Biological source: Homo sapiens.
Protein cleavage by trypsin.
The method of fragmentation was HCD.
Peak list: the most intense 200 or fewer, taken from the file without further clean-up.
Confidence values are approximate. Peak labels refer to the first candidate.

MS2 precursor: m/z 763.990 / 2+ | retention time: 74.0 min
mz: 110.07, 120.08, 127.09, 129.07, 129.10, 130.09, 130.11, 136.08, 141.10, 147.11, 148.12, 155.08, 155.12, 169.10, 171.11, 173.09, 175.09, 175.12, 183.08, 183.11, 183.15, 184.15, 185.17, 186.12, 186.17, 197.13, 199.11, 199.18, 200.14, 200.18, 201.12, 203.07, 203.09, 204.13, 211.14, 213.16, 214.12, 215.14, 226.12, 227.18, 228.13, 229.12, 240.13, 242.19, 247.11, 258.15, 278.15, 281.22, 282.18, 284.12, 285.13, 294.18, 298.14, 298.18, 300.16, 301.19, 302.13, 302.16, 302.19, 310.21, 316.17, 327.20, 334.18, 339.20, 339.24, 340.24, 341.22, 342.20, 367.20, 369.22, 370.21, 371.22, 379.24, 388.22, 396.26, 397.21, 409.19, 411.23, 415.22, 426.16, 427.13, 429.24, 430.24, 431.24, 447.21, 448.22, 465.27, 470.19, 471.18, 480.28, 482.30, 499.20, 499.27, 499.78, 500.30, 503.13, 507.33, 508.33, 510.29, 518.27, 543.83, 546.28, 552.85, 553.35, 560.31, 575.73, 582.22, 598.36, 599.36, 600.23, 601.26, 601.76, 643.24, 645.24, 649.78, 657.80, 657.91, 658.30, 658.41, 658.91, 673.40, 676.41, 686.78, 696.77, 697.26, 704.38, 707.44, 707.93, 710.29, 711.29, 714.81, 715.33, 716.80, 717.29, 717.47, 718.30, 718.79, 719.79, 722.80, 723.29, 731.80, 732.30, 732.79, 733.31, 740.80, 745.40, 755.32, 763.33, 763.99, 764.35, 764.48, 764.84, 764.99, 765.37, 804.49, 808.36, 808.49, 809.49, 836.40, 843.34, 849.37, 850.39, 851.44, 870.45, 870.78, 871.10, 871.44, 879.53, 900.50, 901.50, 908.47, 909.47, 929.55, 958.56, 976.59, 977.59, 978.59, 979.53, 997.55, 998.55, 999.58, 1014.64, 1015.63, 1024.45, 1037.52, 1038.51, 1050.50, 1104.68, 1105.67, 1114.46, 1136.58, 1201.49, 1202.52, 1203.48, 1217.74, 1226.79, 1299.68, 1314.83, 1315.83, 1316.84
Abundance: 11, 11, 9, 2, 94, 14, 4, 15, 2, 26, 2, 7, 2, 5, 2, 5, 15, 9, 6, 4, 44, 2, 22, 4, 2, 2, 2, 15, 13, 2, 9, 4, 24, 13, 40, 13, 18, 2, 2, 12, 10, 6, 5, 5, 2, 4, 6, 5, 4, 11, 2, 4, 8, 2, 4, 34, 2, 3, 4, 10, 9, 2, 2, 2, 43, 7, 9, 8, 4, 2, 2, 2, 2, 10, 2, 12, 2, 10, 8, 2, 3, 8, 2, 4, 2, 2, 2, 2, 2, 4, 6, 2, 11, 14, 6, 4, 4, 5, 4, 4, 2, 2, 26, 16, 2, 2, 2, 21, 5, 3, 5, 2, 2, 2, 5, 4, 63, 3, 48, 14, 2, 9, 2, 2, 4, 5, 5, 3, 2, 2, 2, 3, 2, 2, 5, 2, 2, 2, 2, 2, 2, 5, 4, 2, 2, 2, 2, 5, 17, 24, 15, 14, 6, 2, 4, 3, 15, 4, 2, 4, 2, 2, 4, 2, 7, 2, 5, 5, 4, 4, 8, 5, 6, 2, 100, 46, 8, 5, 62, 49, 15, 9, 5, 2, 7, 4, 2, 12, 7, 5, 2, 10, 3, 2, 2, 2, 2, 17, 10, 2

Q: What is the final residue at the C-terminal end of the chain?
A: That is lysine (K).

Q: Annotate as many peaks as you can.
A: y1 +K 147.11, y2 +G 204.13, y3 +P 301.19, y4 +S 388.22, y6 +PL 598.36, y8 +PL 808.49, y9 +A 879.53, y10 +P 976.59, y11 +K 1104.68, y11++ 552.85, y13 +PI 1314.83, y13++ 657.91, y14++ +V 707.44, b2 +LV 213.16, b3 +P 310.21, b12 1226.79, y1-H2O 129.10, y1-NH3 130.09, y2-H2O 186.12, y4-H2O 370.21, y10-NH3++ 480.28, y11-H2O++ 543.83, a2 185.17, prec++ 763.99, APL internal 282.18, PLS internal 298.18, PIK internal 339.24, PAPL internal 379.24, PIKPA internal 507.33, y1-H2O M+1 130.11, y1 M+1 148.12, a2 M+1 186.17, y3 M+1 302.19, PIK internal M+1 340.24, y11++ M+1 553.35, y6 M+1 599.36, y13++ M+1 658.41, y13++ M+2 658.91, prec++ M+1 764.48, prec++ M+2 764.99, y8 M+1 809.49, y10 M+1 977.59, y10 M+2 978.59, y13 M+1 1315.83, y13 M+2 1316.84

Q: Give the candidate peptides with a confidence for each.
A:
* LVPIKPAPLPLSPGK: 99%